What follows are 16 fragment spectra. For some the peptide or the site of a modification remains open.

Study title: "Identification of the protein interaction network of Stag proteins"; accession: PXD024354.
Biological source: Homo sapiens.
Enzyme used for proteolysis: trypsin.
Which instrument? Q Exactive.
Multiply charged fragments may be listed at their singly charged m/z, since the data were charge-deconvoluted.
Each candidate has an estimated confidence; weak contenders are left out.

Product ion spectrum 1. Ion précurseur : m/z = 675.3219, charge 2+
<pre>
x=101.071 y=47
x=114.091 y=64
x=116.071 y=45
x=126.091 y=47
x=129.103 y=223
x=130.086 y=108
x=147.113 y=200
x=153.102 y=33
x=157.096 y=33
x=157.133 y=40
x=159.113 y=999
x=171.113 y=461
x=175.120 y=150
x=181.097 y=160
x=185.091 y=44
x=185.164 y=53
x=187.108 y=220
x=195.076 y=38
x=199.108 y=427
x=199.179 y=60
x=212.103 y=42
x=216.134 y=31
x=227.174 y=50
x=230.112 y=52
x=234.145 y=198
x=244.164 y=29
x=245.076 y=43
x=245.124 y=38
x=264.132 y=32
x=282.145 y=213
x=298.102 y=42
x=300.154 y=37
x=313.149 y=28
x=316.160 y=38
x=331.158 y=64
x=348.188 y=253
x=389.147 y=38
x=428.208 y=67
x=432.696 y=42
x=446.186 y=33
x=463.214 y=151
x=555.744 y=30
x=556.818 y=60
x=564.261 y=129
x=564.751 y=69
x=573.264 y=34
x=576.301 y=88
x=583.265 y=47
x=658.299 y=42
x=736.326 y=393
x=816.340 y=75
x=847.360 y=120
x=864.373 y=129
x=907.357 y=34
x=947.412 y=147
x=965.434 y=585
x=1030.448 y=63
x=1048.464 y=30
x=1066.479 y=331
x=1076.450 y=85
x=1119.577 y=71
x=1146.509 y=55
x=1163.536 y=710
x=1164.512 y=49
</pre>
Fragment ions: y(1) +K at 147.113; y(2) +S at 234.145; y(3) +N at 348.188; y(4) +D at 463.214; y(5) +L at 576.301; y(6) +C(cam) at 736.326; y(7) +Q at 864.373; y(7)++ at 432.696; y(8) +T at 965.434; y(9) +T at 1066.479; y(10) +P at 1163.536; b(2) +SV at 187.108; y(1)-H2O at 129.103; y(1)-NH3 at 130.086; y(2)-H2O at 216.134; y(3)-NH3 at 331.158; y(4)-NH3 at 446.186; y(7)-NH3 at 847.360; y(8)-H2O at 947.412; y(9)-H2O at 1048.464; y(10)-NH3 at 1146.509; y(10)-H2O++ at 573.264; a(2) at 159.113; internal PT-CO at 171.113; internal PT-H2O at 181.097; internal PT at 199.108; internal TQ-H2O at 212.103; internal TQ at 230.112; internal PTT-H2O at 282.145; internal PTT at 300.154; internal C(cam)LD at 389.147; imm Q at 101.071
ID: SVPTTQC(cam)LDNSK [99%]

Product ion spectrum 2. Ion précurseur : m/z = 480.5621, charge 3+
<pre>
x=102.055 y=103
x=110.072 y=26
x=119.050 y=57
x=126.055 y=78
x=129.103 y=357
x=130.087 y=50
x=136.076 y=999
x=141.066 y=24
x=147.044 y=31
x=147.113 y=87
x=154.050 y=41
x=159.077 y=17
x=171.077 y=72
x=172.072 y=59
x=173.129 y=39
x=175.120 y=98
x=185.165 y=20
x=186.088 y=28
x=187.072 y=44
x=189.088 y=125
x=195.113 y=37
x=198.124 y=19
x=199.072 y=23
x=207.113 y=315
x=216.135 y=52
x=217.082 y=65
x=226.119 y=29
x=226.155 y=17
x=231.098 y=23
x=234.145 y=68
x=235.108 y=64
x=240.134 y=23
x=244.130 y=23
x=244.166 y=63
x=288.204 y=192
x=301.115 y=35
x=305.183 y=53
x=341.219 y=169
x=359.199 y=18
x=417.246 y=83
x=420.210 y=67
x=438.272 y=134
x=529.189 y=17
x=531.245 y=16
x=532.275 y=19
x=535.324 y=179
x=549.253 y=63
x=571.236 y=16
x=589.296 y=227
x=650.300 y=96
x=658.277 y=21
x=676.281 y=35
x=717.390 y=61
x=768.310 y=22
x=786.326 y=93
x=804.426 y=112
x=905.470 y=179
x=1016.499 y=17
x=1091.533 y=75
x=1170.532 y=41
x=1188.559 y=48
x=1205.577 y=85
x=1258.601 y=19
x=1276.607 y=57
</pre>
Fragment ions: y(1) +R at 175.120; y(2) +L at 288.204; y(3) +E at 417.246; y(4) +D at 532.275; y(5) +G at 589.296; y(6) +K at 717.390; y(6)++ at 359.199; y(7) +S at 804.426; y(8) +T at 905.470; y(10) +GE at 1091.533; y(11) +N at 1205.577; y(12) +A at 1276.607; b(2) +YA at 235.108; y(9)-H2O at 1016.499; y(11)-NH3 at 1188.559; y(12)-H2O at 1258.601; a(2) at 207.113; internal GE-CO at 159.077; internal TS-H2O at 171.077; internal NG at 172.072; internal AN at 186.088; internal GE at 187.072; internal TS at 189.088; internal SK-H2O at 198.124; internal SK at 216.135; internal ET at 231.098; internal NGE at 301.115; imm E at 102.055; imm Y at 136.076
ID: YANGETSKGDELR [99%]

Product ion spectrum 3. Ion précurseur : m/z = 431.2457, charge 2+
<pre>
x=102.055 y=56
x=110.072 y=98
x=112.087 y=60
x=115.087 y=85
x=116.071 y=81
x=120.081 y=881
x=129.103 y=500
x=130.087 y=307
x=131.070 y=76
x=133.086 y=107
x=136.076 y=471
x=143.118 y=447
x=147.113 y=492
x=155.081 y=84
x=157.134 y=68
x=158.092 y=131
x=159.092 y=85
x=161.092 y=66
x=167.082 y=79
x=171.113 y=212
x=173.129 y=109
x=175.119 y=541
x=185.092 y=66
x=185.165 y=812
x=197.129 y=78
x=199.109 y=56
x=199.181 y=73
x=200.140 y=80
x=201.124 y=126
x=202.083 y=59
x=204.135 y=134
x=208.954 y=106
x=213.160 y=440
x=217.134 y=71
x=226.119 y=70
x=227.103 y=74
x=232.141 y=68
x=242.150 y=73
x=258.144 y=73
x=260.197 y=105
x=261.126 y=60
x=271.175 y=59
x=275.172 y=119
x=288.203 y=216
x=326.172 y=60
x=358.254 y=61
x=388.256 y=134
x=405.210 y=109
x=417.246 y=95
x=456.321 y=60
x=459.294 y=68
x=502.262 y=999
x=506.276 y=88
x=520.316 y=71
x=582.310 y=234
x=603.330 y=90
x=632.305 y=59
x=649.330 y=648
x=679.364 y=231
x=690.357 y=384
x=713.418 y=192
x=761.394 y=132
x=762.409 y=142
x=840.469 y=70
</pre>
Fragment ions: y(1) +R at 175.119; y(3) +TE at 405.210; y(4) +P at 502.262; y(5) +F at 649.330; y(6) +L at 762.409; b(2) +VL at 213.160; y(1)-NH3 at 158.092; y(5)-NH3 at 632.305; a(2) at 185.165; imm E at 102.055; imm R-NH3 at 112.087; imm F at 120.081
ID: VLFPTER [99%]

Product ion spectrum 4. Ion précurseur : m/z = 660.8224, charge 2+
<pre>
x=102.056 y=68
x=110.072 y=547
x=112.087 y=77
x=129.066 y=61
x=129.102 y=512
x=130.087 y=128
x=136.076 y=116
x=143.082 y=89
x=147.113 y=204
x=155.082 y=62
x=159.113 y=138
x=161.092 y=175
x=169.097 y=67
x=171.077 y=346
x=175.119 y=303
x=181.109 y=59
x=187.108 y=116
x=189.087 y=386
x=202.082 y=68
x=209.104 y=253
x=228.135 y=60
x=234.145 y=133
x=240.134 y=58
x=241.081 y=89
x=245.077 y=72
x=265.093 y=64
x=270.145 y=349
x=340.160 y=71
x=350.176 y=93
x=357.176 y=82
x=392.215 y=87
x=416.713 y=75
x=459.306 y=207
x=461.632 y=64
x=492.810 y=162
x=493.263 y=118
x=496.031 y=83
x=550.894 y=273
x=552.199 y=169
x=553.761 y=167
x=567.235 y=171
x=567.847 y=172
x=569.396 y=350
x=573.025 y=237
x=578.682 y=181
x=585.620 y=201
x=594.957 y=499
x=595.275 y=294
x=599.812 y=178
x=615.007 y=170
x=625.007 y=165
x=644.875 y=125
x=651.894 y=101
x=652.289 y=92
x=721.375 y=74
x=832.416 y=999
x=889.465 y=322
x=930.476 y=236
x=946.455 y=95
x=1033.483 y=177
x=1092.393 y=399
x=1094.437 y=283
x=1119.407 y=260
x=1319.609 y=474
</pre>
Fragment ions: y(1) +K at 147.113; y(2) +S at 234.145; y(4) +SA at 392.215; y(5) +T at 493.263; y(8) +PNQ at 832.416; y(8)++ at 416.713; y(9) +N at 946.455; y(10) +S at 1033.483; b(2) +TS at 189.087; y(1)-H2O at 129.102; y(1)-NH3 at 130.087; b(2)-H2O at 171.077; b(3)-H2O at 270.145; b(4)-H2O at 357.176; a(2) at 161.092; internal PNQ at 340.160
ID: TSVSNPNQTSASK [99%]

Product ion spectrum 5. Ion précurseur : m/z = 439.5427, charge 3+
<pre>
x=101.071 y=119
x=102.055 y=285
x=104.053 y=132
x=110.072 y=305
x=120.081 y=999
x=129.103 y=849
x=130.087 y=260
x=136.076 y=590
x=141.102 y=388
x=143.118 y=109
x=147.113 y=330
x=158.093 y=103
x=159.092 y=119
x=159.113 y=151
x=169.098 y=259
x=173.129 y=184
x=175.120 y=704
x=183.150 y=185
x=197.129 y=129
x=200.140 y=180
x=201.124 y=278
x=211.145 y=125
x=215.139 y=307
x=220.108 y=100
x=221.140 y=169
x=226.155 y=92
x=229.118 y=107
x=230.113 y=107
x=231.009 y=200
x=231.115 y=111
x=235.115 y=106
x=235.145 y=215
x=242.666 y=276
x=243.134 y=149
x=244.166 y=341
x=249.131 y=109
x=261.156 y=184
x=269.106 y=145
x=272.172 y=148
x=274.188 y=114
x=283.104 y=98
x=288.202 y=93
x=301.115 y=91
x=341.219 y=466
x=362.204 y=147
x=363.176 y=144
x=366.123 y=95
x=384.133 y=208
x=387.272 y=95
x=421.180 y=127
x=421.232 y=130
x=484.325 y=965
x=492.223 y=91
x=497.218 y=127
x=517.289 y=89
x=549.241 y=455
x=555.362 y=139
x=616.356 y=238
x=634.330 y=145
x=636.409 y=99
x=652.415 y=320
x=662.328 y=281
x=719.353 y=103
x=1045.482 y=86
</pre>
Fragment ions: y(1) +K at 147.113; y(2) +N at 261.156; y(3) +T at 362.204; y(6) +EDL at 719.353; b(2) +HM at 269.106; b(3) +D at 384.133; b(4) +I at 497.218; y(1)-H2O at 129.103; y(1)-NH3 at 130.087; b(3)-H2O at 366.123; imm E at 102.055; imm M at 104.053; imm H at 110.072
ID: HMDITEDLTNK [90%]

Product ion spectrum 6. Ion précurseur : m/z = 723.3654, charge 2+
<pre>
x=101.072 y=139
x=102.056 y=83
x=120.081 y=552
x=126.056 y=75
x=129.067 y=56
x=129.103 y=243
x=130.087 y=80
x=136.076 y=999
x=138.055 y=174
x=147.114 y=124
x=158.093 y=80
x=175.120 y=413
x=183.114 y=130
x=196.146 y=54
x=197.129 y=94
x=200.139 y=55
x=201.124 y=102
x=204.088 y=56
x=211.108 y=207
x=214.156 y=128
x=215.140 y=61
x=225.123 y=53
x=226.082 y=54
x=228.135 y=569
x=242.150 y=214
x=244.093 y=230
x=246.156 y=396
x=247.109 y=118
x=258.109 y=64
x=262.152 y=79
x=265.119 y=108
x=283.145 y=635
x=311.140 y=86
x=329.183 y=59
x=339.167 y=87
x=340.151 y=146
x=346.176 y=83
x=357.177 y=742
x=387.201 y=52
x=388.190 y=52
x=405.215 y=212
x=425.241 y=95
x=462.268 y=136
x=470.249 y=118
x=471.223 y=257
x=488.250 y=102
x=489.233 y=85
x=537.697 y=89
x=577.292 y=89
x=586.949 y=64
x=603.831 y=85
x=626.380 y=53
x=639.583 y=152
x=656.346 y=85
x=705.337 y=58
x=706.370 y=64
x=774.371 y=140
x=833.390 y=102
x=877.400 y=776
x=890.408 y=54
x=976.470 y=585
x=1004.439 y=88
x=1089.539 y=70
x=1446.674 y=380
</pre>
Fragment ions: y(1) +R at 175.120; y(2) +S at 262.152; y(4) +TV at 462.268; y(5) +D at 577.292; y(8) +GNE at 877.400; y(9) +V at 976.470; b(2) +LN at 228.135; b(3) +E at 357.177; y(1)-NH3 at 158.093; b(2)-NH3 at 211.108; b(3)-H2O at 339.167; b(3)-NH3 at 340.151; a(2) at 200.139; a(3) at 329.183; imm E at 102.056
ID: LNEIVGNEDTVSR [99%]

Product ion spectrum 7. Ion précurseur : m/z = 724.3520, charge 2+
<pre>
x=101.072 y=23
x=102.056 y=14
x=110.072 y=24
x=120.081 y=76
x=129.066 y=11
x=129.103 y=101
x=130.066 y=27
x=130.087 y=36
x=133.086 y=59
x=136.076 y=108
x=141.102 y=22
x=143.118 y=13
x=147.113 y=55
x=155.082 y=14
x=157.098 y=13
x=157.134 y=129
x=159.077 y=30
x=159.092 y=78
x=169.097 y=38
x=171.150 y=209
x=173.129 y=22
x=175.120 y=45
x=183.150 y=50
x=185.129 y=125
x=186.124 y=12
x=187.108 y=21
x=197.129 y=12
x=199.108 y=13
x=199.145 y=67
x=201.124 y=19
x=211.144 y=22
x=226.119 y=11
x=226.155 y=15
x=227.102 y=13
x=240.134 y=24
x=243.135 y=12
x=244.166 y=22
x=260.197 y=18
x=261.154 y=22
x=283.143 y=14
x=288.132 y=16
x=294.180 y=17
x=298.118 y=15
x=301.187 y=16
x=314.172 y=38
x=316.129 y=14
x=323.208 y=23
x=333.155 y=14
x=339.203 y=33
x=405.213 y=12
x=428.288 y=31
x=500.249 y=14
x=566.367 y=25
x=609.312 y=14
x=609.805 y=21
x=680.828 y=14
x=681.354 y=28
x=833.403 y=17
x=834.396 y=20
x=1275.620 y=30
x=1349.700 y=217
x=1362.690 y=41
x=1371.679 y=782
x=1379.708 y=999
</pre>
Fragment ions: y(1) +R at 175.120; y(8) at 834.396; imm E at 102.056
ID: KADEGLASLSEDGR [60%]; or none of these [40%]

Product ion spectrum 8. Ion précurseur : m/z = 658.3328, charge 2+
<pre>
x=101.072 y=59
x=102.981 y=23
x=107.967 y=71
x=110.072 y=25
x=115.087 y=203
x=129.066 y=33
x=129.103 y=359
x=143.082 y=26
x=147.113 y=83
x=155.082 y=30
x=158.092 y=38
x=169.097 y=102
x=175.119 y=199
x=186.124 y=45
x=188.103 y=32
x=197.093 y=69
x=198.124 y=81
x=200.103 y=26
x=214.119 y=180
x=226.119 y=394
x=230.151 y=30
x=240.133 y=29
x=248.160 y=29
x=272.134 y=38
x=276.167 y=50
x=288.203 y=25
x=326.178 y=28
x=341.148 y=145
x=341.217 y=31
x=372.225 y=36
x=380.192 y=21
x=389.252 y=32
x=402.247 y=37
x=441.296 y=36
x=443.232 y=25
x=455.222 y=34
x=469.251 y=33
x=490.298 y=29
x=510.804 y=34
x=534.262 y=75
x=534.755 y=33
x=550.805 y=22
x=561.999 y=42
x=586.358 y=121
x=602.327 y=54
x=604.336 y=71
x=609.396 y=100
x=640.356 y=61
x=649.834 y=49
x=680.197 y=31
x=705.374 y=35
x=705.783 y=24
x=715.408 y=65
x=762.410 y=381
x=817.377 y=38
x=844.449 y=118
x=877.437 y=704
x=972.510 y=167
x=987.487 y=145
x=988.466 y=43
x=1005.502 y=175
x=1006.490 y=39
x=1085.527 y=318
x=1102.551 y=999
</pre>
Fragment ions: y(1) +R at 175.119; y(2) +T at 276.167; y(3) +L at 389.252; y(4) +T at 490.298; y(5) +N at 604.336; y(7) +GT at 762.410; y(8) +D at 877.437; y(9) +Q at 1005.502; y(10) +P at 1102.551; b(2) +VN at 214.119; y(1)-NH3 at 158.092; y(3)-NH3 at 372.225; y(9)-H2O at 987.487; y(9)-NH3 at 988.466; y(10)-NH3 at 1085.527; b(2)-NH3 at 197.093; a(2) at 186.124; internal PQ-CO at 198.124; internal PQ at 226.119; internal PQD at 341.148; imm Q at 101.072
ID: VNPQDGTNTLTR [99%]

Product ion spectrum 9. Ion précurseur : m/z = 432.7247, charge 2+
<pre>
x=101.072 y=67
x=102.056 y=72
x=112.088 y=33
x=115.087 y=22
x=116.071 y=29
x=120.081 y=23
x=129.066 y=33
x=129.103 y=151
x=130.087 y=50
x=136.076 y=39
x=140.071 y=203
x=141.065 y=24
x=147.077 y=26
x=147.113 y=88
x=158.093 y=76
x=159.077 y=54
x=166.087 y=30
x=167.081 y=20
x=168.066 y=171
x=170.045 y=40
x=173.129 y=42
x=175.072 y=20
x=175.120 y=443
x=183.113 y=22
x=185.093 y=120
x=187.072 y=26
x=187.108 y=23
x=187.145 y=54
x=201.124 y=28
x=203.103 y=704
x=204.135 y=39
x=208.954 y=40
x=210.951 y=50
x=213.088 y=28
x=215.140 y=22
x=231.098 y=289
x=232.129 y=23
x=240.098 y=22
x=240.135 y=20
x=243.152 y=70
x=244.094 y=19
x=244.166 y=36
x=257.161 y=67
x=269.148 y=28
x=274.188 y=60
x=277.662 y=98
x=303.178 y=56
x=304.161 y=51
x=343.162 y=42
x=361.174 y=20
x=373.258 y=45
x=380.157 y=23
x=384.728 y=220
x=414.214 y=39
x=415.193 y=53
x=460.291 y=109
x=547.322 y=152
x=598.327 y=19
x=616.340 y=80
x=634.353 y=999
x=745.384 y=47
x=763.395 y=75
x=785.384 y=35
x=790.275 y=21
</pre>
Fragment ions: y(1) +R at 175.120; y(2) +V at 274.188; y(3) +V at 373.258; y(4) +S at 460.291; y(5) +S at 547.322; y(6) +S at 634.353; y(7) +E at 763.395; b(2) +TE at 231.098; y(1)-NH3 at 158.093; y(2)-NH3 at 257.161; y(6)-H2O at 616.340; y(7)-H2O at 745.384; b(2)-H2O at 213.088; a(2) at 203.103; internal SS-CO at 147.077; internal SS at 175.072; internal SV at 187.108; internal SSSV at 361.174; imm E at 102.056; imm R-NH3 at 112.088
ID: TESSSVVR [99%]

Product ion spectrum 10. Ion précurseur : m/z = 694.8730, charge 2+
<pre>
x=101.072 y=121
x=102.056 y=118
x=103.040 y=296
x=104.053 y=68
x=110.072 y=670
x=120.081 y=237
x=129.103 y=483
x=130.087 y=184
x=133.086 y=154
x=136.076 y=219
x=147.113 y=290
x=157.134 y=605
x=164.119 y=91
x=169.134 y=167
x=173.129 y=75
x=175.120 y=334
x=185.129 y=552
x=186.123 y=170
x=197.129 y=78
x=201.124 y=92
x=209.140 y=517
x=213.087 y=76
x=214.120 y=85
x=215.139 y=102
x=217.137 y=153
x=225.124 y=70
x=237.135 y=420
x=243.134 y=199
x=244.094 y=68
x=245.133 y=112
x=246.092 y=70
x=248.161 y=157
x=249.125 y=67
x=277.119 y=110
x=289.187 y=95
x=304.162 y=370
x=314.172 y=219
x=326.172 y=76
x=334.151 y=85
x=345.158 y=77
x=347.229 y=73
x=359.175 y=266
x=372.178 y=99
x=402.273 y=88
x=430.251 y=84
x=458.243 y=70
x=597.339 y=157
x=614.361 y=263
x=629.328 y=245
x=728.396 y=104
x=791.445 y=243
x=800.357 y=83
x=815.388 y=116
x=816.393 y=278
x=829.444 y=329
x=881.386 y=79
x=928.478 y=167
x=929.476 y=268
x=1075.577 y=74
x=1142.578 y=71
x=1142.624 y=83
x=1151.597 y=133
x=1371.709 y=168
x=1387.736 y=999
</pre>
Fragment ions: y(1) +K at 147.113; y(3) +AA at 289.187; y(4) +I at 402.273; y(7) +NPD at 728.396; y(8) +T at 829.444; y(10) +FV at 1075.577; b(2) +AL at 185.129; b(3) +E at 314.172; y(1)-H2O at 129.103; y(1)-NH3 at 130.087; y(2)-NH3 at 201.124; a(2) at 157.134; internal PDI at 326.172; imm E at 102.056; imm F at 120.081
ID: ALEFVTNPDIAAK [99%]

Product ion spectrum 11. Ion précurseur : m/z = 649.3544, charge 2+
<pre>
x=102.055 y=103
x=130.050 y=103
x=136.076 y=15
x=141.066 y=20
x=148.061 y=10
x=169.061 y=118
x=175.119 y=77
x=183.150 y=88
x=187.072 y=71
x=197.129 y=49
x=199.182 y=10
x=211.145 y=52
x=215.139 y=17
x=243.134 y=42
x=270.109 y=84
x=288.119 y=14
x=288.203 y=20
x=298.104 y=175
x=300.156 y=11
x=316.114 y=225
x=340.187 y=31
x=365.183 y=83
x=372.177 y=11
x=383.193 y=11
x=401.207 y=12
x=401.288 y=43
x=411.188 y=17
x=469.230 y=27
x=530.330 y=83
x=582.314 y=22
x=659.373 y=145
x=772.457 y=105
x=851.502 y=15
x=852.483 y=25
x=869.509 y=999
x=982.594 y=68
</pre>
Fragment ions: y(1) +R at 175.119; y(2) +L at 288.203; y(3) +L at 401.288; y(4) +E at 530.330; y(5) +E at 659.373; y(6) +L at 772.457; y(7) +P at 869.509; y(8) +L at 982.594; b(2) +EG at 187.072; b(3) +E at 316.114; y(7)-H2O at 851.502; y(7)-NH3 at 852.483; b(2)-H2O at 169.061; b(3)-H2O at 298.104; b(4)-H2O at 411.188; a(1) at 102.055; a(3) at 288.119; internal LP-CO at 183.150; internal LP at 211.145; internal EL-CO at 215.139; internal EL at 243.134; internal GEL at 300.156; internal ELP at 340.187; internal LEE at 372.177; internal PLEE at 469.230; internal PLEEL at 582.314
ID: EGELPLEELLR [99%]

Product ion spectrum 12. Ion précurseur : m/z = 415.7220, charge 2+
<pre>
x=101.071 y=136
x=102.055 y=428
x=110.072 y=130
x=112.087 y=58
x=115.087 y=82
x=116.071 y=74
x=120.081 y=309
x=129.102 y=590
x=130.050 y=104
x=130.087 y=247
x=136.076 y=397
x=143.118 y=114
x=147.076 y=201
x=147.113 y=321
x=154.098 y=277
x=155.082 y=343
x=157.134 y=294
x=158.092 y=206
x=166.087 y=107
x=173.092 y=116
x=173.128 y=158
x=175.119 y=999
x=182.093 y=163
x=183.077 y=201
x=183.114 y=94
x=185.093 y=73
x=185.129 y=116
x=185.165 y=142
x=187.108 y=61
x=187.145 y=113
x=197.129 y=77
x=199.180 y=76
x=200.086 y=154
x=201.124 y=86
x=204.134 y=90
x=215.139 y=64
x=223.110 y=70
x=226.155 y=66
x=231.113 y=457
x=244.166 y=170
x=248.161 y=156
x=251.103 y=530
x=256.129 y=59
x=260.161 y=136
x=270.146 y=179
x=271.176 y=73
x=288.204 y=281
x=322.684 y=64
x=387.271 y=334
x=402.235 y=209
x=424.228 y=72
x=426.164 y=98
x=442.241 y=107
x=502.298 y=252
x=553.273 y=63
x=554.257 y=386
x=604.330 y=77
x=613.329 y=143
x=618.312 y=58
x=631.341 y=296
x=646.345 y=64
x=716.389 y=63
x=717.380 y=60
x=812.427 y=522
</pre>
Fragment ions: y(1) +R at 175.119; y(2) +I at 288.204; y(3) +V at 387.271; y(4) +D at 502.298; y(5) +E at 631.341; y(1)-NH3 at 158.092; y(2)-NH3 at 271.176; y(5)-H2O at 613.329; b(2)-H2O at 182.093; b(2)-NH3 at 183.077; b(4)-H2O at 426.164; a(1) at 101.071; imm E at 102.055; imm R-NH3 at 112.087
ID: QAEDVIR [99%]

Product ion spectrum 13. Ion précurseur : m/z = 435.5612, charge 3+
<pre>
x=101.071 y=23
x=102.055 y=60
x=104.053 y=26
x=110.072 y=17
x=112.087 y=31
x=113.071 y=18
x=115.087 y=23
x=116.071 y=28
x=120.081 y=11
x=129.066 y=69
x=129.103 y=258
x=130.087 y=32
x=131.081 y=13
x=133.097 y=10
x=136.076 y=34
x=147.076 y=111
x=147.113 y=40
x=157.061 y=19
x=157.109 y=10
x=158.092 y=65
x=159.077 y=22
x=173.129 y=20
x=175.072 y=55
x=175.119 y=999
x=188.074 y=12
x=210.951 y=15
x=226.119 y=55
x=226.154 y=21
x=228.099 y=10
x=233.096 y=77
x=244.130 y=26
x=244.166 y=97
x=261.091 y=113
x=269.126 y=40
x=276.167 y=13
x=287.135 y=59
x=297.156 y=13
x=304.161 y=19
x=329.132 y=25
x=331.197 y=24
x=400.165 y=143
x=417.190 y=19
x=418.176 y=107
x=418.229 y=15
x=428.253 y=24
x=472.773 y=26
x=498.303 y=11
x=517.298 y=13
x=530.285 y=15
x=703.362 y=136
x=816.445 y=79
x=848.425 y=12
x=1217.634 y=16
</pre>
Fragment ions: y(1) +K at 147.113; y(2) +P at 244.166; y(3) +S at 331.197; y(4) +S at 418.229; y(5) +V at 517.298; y(7) +GE at 703.362; y(8) +I at 816.445; y(9)++ +K at 472.773; y(10)++ +D at 530.285; y(12) +SA at 1217.634; b(2) +SS at 175.072; y(1)-H2O at 129.103; y(1)-NH3 at 130.087; y(2)-H2O at 226.154; b(2)-H2O at 157.061; b(3)-H2O at 228.099; a(2) at 147.076; internal ADKI at 428.253; imm E at 102.055
ID: SSADKIGEVSSPK [99%]

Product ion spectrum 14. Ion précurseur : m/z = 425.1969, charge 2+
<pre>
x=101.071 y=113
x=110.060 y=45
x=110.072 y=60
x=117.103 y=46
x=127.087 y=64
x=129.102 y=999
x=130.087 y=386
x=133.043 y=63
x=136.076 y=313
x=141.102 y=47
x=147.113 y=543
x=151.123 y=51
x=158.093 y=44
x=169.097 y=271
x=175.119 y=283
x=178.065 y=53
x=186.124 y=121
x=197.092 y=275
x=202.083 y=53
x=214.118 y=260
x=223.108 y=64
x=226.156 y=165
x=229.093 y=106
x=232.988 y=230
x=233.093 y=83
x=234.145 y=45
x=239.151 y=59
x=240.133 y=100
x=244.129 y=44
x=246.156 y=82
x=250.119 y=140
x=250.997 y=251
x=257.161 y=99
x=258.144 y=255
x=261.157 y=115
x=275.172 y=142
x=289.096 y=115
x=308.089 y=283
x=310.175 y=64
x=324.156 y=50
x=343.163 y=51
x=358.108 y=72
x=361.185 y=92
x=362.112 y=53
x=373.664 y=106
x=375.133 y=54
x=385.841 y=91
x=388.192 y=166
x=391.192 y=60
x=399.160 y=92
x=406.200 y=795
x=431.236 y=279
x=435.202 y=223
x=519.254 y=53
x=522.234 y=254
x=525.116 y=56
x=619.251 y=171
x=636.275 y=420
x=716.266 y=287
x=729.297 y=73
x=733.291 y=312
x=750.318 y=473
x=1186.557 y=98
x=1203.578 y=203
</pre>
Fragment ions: y(1) +K at 147.113; y(2) +Q at 275.172; y(3) +C(cam) at 435.202; y(4) +S at 522.234; y(5) +N at 636.275; y(6) +N at 750.318; b(2) +VN at 214.118; y(1)-H2O at 129.102; y(1)-NH3 at 130.087; y(2)-H2O at 257.161; y(2)-NH3 at 258.144; y(5)-NH3 at 619.251; y(6)-NH3 at 733.291; b(2)-NH3 at 197.092; a(2) at 186.124; internal NSC(cam) at 362.112; imm Q at 101.071; imm C(cam) at 133.043
ID: VNNSC(cam)QK [99%]

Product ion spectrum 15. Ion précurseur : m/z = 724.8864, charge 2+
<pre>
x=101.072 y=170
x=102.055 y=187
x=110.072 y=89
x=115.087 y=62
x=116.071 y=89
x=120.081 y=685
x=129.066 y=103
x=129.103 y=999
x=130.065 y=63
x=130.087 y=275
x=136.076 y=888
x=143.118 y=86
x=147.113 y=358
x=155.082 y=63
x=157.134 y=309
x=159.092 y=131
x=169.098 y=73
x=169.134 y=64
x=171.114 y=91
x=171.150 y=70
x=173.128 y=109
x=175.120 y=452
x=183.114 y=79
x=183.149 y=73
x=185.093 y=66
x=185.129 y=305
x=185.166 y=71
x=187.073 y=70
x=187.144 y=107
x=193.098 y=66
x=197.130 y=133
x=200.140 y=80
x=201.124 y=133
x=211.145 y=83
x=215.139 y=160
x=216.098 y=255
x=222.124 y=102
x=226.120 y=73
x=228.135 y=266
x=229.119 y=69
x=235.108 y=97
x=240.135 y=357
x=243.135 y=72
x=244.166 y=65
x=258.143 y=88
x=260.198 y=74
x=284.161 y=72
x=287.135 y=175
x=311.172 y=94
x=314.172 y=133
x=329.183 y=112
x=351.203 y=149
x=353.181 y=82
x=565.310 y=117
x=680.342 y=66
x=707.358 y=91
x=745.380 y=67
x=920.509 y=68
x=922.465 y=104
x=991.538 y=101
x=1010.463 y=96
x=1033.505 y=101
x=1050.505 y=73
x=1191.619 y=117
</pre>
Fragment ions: y(1) +K at 147.113; y(3) +GF at 351.203; y(8) at 920.509; y(9) +A at 991.538; y(11) +AE at 1191.619; b(2) +EK at 258.143; b(3) +A at 329.183; y(1)-H2O at 129.103; y(1)-NH3 at 130.087; b(2)-H2O at 240.135; b(3)-H2O at 311.172; a(1) at 102.055; internal EAL at 314.172; imm F at 120.081
ID: EKAEALEDLVGFK [99%]

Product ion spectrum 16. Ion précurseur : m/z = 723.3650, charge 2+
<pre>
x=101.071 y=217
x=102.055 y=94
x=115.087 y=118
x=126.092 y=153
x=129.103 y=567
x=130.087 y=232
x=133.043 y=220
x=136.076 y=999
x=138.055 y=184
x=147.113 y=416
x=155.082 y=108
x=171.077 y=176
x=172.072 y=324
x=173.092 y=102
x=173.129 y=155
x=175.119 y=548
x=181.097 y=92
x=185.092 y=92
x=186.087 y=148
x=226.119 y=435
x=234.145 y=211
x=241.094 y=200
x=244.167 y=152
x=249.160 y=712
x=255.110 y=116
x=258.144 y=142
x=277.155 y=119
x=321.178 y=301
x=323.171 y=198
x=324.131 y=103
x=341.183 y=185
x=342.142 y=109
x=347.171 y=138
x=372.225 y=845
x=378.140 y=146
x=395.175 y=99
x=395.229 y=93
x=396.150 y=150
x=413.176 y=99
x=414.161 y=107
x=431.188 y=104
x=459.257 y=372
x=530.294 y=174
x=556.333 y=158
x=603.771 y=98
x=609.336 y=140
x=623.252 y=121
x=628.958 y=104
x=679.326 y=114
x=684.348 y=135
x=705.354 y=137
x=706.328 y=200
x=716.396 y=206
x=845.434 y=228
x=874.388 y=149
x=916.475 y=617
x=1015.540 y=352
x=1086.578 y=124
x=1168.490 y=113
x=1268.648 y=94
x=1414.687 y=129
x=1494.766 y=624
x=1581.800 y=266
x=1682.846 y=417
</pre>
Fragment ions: y(1) +K at 147.113; y(3) +PQ at 372.225; y(4) +S at 459.257; y(5) +A at 530.294; y(7) +SV at 716.396; y(8) +E at 845.434; y(9) +A at 916.475; y(10) +V at 1015.540; y(11) +A at 1086.578; b(2) +NG at 172.072; b(5) +STA at 431.188; y(1)-H2O at 129.103; y(1)-NH3 at 130.087; y(2)-NH3 at 258.144; b(3)-H2O at 241.094; b(4)-H2O at 342.142; b(5)-H2O at 413.176; b(5)-NH3 at 414.161; imm Q at 101.071; imm E at 102.055
ID: NGSTAVAESVASPQK [99%]